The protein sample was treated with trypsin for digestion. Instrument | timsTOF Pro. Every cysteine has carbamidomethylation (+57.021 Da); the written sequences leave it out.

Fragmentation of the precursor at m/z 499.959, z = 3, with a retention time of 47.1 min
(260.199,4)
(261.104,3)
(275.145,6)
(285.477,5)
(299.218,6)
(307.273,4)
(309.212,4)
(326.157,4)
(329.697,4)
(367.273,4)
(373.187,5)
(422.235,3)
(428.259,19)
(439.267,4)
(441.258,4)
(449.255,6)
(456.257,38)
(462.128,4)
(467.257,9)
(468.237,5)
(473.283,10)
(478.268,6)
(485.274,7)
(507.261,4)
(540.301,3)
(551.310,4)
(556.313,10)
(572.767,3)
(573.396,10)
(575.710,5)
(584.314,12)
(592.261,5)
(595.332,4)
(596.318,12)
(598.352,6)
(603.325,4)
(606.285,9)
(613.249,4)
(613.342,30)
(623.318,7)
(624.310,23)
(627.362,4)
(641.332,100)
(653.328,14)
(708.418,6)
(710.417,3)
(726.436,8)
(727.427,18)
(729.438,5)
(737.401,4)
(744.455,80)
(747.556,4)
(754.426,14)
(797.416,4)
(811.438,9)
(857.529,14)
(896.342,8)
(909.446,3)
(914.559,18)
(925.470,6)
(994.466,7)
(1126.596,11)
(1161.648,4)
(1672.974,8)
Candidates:
  RGIEQGIGNSILIK (confidence 99%)
Modified residues: none; Share of listed intensity explained: 62%; Cleavages seen: 7 of 13; Measured neutral mass: 1496.855 Da; Residues the ladder does not order: R1-E4, S10-L12, I13-K14
Ion assignments:
260.199 y2
573.396 y5
744.455 y7
857.529 y8
914.559 y9
456.257 b4
584.314 b5
641.332 b6
754.426 b7
811.438 b8
925.470 b9
726.436 y7-H2O
727.427 y7-NH3
623.318 b6-H2O
624.310 b6-NH3
737.401 b7-NH3
299.218 a3
428.259 a4
613.342 a6